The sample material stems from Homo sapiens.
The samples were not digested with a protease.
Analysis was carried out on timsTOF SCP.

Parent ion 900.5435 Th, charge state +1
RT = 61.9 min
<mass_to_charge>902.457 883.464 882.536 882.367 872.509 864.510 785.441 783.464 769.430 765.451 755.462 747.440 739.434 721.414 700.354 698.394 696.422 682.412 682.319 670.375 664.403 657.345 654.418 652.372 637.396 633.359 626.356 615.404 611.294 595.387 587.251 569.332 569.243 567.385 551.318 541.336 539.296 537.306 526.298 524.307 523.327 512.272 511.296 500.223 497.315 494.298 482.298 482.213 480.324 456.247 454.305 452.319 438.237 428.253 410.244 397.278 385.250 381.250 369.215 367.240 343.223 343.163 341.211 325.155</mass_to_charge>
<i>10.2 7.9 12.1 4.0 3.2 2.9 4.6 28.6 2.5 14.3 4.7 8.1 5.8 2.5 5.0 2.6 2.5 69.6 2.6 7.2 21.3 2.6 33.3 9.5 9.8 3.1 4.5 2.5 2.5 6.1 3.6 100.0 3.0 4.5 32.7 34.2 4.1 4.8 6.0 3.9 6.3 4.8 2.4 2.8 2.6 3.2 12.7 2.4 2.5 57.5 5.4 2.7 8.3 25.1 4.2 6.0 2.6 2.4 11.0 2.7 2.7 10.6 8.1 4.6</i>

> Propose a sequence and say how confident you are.
SPTGLLLTV
Match confidence: almost certain, 99%

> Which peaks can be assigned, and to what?
b6 (569.332); b7 (682.412); b5 (456.247); a6 (541.336); a7 (654.418); b6-H2O (551.318); b8 (783.464); a5 (428.253); b7-H2O (664.403); b8-H2O (765.451); int PTGLL (482.298); precursor-H2O (882.536); int PTGL (369.215); b4 (343.163); b5-H2O (438.237); int PTGLLL (595.387); int GLLL (397.278); a8 (755.462); b4-H2O (325.155); int TGLL (385.250); y6 (615.404)